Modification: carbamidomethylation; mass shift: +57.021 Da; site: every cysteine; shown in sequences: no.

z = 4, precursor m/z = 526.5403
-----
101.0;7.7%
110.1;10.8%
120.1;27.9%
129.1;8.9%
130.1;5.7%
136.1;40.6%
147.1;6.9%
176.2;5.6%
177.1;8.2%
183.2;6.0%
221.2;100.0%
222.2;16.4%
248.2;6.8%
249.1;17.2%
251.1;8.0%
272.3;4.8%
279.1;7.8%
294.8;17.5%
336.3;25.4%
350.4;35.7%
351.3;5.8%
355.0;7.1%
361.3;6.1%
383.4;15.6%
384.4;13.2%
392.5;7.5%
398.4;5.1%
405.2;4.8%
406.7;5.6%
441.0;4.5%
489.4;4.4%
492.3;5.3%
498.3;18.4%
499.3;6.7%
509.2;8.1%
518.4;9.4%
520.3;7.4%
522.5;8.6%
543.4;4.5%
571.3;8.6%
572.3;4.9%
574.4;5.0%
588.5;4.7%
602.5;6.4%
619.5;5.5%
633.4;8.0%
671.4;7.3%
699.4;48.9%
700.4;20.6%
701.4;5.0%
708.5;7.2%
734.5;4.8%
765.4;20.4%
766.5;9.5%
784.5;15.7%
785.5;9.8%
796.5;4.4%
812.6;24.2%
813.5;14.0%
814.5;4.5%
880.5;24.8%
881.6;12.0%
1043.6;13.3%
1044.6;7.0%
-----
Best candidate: TFPIRGFQIYDGPIHLTK
Probability: 0.99
Modified residues: none; Calculated monoisotopic mass: 2102.1313 Da; Precursor error: +0.4 ppm; Explained intensity: 44%; Bonds covered: 9 of 17; Organism: Mus musculus; Neutral mass: 2102.132 Da; Residues the ladder does not order: T1-F2, P3-I9, P13-I14
Labelled peaks:
-----
101.0;7.7% ?
110.1;10.8% imm H
120.1;27.9% imm F
129.1;8.9% y1-H2O
130.1;5.7% ?
136.1;40.6% imm Y
147.1;6.9% y1
176.2;5.6% ?
177.1;8.2% ?
183.2;6.0% ?
221.2;100.0% a2
222.2;16.4% ?
248.2;6.8% y2
249.1;17.2% b2
251.1;8.0% ?
272.3;4.8% ?
279.1;7.8% ?
294.8;17.5% ?
336.3;25.4% ?
350.4;35.7% ?
351.3;5.8% ?
355.0;7.1% ?
361.3;6.1% y3
383.4;15.6% y7++
384.4;13.2% ?
392.5;7.5% ?
398.4;5.1% ?
405.2;4.8% ?
406.7;5.6% ?
441.0;4.5% ?
489.4;4.4% ?
492.3;5.3% ?
498.3;18.4% y4
499.3;6.7% y4 isotope
509.2;8.1% ?
518.4;9.4% ?
520.3;7.4% ?
522.5;8.6% ?
543.4;4.5% ?
571.3;8.6% ?
572.3;4.9% ?
574.4;5.0% ?
588.5;4.7% ?
602.5;6.4% ?
619.5;5.5% ?
633.4;8.0% ?
671.4;7.3% ?
699.4;48.9% ?
700.4;20.6% ?
701.4;5.0% ?
708.5;7.2% y6
734.5;4.8% ?
765.4;20.4% y7
766.5;9.5% y7 isotope
784.5;15.7% ?
785.5;9.8% ?
796.5;4.4% ?
812.6;24.2% ?
813.5;14.0% ?
814.5;4.5% ?
880.5;24.8% y8
881.6;12.0% y8 isotope
1043.6;13.3% y9
1044.6;7.0% y9 isotope
-----

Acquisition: The biological material was derived from Mus musculus. The digest was prepared with trypsin. Fragment tolerance: 0.5 m/z.